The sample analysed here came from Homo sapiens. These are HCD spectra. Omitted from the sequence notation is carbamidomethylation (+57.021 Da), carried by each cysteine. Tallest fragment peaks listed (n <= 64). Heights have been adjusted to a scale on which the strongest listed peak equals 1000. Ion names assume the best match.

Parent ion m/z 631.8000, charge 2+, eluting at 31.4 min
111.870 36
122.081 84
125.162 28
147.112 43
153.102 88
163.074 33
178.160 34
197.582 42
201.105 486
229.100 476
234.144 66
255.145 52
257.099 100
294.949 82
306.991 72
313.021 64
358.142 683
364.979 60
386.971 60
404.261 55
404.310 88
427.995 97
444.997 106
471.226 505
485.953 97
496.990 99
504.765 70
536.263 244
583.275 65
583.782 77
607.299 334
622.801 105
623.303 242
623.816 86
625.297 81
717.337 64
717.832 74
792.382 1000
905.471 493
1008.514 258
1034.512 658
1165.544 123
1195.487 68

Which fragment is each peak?
147.112  y1+
234.144  y2+
536.263  y6+
607.299  y7+
792.382  y9+
905.471  y10+
1034.512  y11+
1165.544  y12+
583.275  y12++
229.100  b2+
358.142  b3+
471.226  b4+
201.105  a2+
622.801  parent-H2O++

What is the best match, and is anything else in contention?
{"PMELGQASGSASK": "fairly high, 90%"}